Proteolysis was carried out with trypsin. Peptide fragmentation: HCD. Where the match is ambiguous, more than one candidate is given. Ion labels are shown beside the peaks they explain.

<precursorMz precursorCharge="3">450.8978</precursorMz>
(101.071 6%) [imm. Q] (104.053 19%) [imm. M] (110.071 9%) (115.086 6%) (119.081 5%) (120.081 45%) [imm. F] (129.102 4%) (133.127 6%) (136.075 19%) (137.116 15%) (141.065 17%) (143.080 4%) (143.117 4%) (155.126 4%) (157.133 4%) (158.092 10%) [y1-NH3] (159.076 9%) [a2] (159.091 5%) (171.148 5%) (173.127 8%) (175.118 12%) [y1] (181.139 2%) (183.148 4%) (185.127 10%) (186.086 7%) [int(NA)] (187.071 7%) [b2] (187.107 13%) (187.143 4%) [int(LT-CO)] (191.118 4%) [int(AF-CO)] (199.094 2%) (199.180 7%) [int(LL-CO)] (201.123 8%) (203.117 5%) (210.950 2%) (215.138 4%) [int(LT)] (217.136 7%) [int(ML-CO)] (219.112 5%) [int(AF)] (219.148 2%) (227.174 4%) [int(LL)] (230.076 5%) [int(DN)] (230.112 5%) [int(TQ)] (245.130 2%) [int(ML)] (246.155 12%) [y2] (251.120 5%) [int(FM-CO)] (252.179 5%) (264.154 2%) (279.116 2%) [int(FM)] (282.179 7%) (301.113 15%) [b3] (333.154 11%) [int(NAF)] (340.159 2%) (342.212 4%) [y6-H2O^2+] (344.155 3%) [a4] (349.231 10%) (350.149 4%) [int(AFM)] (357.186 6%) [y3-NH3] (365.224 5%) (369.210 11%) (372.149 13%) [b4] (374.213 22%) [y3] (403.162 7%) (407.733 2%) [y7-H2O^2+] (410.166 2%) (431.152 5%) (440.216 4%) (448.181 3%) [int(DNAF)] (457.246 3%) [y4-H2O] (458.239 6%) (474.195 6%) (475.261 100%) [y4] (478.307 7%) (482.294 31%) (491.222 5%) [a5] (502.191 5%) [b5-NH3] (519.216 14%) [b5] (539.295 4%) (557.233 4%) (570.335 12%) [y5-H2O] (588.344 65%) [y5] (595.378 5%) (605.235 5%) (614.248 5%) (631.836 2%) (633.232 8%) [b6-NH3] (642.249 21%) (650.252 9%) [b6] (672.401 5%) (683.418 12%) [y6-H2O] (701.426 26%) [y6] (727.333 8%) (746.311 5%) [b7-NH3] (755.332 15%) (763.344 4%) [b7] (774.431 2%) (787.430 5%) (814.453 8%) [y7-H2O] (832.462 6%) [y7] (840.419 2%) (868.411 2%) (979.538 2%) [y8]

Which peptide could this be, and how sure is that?
ADNAFMLLTQAR
Match confidence: 99%

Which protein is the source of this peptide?
BTB/POZ domain-containing protein 1 (BTBD1, Q9H0C5), residues 177 to 188 (not unique: other genes encoding it, 1).

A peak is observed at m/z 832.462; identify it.
At m/z 832.462: y7, corresponding to the last 7 residues (MLLTQAR), charge 1+.

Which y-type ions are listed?
y1, y2, y3, y4, y5, y6, y7 and y8.

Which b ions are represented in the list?
b2, b3, b4, b5, b6 and b7.